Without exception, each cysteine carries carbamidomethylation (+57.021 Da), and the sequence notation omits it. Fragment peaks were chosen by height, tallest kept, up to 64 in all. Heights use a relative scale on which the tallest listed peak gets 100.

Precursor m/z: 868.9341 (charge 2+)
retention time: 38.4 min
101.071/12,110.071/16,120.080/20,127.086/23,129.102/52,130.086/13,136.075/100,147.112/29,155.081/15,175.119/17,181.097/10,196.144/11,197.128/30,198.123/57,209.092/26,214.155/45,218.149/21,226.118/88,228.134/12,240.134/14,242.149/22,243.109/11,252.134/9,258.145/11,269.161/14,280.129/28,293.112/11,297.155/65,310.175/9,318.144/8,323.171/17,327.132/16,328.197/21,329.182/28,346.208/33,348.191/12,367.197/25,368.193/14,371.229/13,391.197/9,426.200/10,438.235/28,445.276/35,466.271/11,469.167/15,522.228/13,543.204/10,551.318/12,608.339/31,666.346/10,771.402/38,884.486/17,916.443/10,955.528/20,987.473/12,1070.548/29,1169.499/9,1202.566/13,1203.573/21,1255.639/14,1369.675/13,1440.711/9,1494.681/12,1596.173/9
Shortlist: {"[+26.0157]-QAAANGQDALYYVQAK": "90%"}
PTMs: an acetaldehyde adduct on the N-terminus
Backbone bonds with an ion: 14 of 15
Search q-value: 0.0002
Precursor neutral mass: 1735.854 Da
Residues the ladder does not order: G6-Q7
Ion assignments: Imm-Q 101.071, a1 127.086, y1-H2O 129.102, y1-NH3 130.086, Imm-Y 136.075, y1 147.112, b1 155.081, a2 198.123, b2-NH3 209.092, y2 218.149, b2 226.118, int(VQ) 228.134, int(ANG) 243.109, a3 269.161, b3-NH3 280.129, b3 297.155, int(YY) 327.132, y3-H2O 328.197, y3-NH3 329.182, y3 346.208, int(ALY) 348.191, b4 368.193, int(YVQ) 391.197, int(YYV) 426.200, y4 445.276, b6-NH3 522.228, y5 608.339, y6 771.402, y7 884.486, y8 955.528, y9 1070.548, y11 1255.639, y12 1369.675, y13 1440.711

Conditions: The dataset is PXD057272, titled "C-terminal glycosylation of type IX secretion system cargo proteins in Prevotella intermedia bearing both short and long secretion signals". This sample is of Prevotella intermedia ATCC 25611 = DSM 20706 origin. Conditions of this sample: strain: ATCC 25611; medium: brain-heart infusion and tryptic soy broth with hemin, vitamin K and cysteine; time: 24 h growth. Proteolytic enzyme: trypsin. Data acquired on Orbitrap Fusion Lumos.